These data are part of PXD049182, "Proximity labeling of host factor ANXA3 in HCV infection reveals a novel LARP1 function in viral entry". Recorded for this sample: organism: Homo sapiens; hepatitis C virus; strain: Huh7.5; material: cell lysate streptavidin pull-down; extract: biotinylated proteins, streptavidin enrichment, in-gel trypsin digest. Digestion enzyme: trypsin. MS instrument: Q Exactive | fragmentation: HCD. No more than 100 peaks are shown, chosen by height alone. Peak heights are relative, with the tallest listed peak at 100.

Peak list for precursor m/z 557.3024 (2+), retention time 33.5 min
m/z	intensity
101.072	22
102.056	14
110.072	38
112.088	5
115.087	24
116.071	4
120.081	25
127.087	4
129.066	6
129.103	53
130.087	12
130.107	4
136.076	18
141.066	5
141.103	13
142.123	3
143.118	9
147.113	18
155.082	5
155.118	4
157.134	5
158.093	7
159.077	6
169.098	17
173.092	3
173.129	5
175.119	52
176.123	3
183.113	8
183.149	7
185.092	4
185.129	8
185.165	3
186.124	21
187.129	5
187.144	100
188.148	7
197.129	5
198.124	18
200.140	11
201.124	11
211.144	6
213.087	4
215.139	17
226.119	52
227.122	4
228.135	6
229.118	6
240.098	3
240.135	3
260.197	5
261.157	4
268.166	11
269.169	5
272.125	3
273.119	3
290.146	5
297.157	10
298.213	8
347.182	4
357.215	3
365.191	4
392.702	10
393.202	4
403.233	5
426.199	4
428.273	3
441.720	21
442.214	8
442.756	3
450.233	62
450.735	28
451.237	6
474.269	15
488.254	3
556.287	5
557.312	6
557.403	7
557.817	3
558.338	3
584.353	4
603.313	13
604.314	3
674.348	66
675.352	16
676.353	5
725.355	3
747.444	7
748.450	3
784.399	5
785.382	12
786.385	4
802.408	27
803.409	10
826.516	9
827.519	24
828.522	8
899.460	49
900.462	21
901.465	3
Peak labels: 187.144 a_2 | 674.348 y_6 | 450.233 y_8++ | 175.119 y_1 | 226.119 internal PQ | 899.460 y_8 | 450.735 y_8++ 13C | 802.408 y_7 | 101.072 Imm-Q | 900.462 y_8 13C | 441.720 y_8-NH3++ | 198.124 internal PQ-CO | 215.139 b_2 | 675.352 y_6 13C | 474.269 y_4 | 102.056 Imm-E | 603.313 y_5 | 785.382 y_7-NH3 | 201.124 internal LD-CO | 297.157 internal PQA | 392.702 y_7-H2O++ | 803.409 y_7 13C | 185.129 internal AL | 188.148 a_2 13C | 183.149 internal LP-CO | 158.093 y_1-NH3 | 211.144 internal LP | 451.237 y_8++ 13C2 | 229.118 internal LD | 290.146 y_2 | 112.088 Imm-R-NH3 | 403.233 y_3 | 197.129 b_2-H2O | 157.134 internal AL-CO | 784.399 y_7-H2O | 676.353 y_6 13C2 | 786.385 y_7-NH3 13C | 227.122 internal PQ 13C | 426.199 internal PQAE | 393.202 y_7-H2O++ 13C | 273.119 y_2-NH3 | 901.465 y_8 13C2 | 604.314 y_5 13C | 272.125 internal AEA | 176.123 y_1 13C
First choice: TLPQAEALDR
Certainty: near certain, 99%
Next best: none close
PTMs: none | Theoretical neutral mass: 1112.5826 Da | Precursor mass error: +6.9 ppm | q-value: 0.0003